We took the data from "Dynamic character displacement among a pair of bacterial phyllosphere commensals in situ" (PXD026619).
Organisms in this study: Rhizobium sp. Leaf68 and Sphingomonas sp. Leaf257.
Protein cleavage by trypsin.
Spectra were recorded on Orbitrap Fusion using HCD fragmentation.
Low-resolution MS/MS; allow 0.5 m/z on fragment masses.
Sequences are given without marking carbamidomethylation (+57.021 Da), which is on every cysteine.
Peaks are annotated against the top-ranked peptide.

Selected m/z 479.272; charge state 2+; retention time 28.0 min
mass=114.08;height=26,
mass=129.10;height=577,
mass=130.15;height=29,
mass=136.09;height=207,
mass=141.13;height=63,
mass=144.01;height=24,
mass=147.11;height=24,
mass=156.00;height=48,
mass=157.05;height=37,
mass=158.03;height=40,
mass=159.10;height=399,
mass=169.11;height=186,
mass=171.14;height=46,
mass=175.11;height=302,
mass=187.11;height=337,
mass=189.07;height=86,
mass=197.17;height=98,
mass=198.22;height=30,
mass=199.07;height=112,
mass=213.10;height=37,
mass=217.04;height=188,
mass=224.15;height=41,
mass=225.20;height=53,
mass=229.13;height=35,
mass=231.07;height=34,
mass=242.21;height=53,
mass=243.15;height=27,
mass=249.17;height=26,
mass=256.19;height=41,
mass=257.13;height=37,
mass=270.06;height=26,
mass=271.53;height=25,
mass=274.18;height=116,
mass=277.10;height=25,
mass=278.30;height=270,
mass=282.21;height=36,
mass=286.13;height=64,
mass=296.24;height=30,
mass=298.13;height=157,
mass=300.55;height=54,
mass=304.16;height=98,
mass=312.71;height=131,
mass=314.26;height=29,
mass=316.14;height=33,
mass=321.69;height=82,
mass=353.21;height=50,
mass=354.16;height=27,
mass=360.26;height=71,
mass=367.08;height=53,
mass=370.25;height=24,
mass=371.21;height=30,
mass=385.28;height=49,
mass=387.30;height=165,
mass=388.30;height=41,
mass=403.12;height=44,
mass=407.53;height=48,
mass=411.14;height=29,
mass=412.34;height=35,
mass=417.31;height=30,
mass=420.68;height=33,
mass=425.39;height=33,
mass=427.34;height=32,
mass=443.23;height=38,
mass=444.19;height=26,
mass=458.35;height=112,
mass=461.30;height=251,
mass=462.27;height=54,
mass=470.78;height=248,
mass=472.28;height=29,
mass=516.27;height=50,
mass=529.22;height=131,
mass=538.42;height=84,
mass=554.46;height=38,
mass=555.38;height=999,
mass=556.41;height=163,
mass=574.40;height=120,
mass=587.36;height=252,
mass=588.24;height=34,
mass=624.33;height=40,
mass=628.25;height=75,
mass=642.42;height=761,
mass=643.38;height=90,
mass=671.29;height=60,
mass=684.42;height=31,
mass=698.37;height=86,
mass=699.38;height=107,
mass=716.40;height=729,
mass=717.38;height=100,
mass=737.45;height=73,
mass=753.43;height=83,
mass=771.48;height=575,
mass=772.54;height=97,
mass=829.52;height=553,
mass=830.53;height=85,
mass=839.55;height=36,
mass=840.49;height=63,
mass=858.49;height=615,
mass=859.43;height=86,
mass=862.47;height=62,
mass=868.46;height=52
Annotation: y1+ +R 175.11; y2+ +V 274.18; y3+ +I 387.30; y4+ +A 458.35; y5+ +P 555.38; y5++ 278.30; y6+ +S 642.42; y6++ 321.69; y7+ +E 771.48; y8+ +S 858.49; b2+ +VS 187.11; b3+ +E 316.14; b4+ +S 403.12; b7+ +PAI 684.42; y2-H2O+ 256.19; y3-NH3+ 370.25; y7-H2O+ 753.43; y8-H2O+ 840.49; b2-H2O+ 169.11; b3-H2O+ 298.13; b4-H2O+ 385.28; a2+ 159.10; a5+ 472.28; y3+ isotope 388.30; y5+ isotope 556.41; y6+ isotope 643.38; y7+ isotope 772.54; y8+ isotope 859.43
Candidate peptides: {"VSESPAIVR": "confident, 99%"}
Modified residues: none | Formula: C41H72N12O14 | Theoretical neutral mass: 956.5291 Da | Bond coverage: 8 of 8 | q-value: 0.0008